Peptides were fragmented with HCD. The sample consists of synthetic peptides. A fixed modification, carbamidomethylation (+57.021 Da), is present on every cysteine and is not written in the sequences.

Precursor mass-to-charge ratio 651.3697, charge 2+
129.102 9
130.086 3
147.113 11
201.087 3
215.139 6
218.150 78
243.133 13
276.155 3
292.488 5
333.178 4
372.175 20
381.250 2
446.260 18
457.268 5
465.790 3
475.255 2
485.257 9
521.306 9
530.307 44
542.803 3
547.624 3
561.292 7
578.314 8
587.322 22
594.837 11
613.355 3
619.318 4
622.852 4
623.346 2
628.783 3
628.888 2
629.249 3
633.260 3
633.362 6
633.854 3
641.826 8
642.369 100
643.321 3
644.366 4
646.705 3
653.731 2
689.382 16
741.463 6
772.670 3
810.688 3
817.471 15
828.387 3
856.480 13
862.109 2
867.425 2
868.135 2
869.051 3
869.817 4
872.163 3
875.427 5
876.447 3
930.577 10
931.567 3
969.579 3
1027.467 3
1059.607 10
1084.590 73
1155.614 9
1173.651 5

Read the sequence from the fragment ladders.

Since the precursor at m/z 651.3697 has charge 2+, its neutral mass is 1300.725 Da.

y series, read from the C-terminus, starting from water plus a proton (19.018):
y1 147.113: +128.095 = K
y2 218.150: +71.037 = A
y3 333.178: +115.028 = D
y4 446.260: +113.082 = L/I
y5 561.292: +115.032 = D
y6 689.382: +128.090 = K
y7 817.471: +128.089 = K
y9 1059.607: +242.136 = possibly E + L/I, or K + N
Between the last y ion and the whole peptide (MH+): 242.13 = possibly E + L/I, or K + N

b ions: N-terminus first, starting mass one proton (1.007):
b2 243.133: +242.126 = possibly E + L/I, or K + N
b3 372.175: +129.042 = E
b4 485.257: +113.082 = L/I
b5 613.355: +128.098 = K
b6 741.463: +128.108 = K
b7 856.480: +115.017 = D
b8 969.579: +113.099 = L/I
b9 1084.590: +115.011 = D
b10 1155.614: +71.024 = A
MH+ less water exceeds the last b ion by 128.11, corresponding to K

These steps get as far as <242.126>ELKKDLDAK, leaving the gaps open. L is written for L/I.

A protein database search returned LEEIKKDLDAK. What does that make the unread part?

- LE: calculated 242.127, observed 242.126
The peptide's calculated mass is 1300.724 Da.

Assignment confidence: 99%
Peaks accounted for: y1-H2O (129.102), y1-NH3 (130.086), y1 (147.113), a2 (215.139), y2 (218.150), b2 (243.133), y3 (333.178), b3 (372.175), y4 (446.260), y8-NH3^2 (457.268), y8^2 (465.790), b4 (485.257), y9-H2O^2 (521.306), y9^2 (530.307), b9^2 (542.803), y5 (561.292), b10^2 (578.314), y10^2 (594.837), b5 (613.355), prec-H2O^2 (642.369), y6 (689.382), b6 (741.463), y7 (817.471), b7 (856.480), y8 (930.577), b8 (969.579), y9 (1059.607), b9 (1084.590), b10 (1155.614)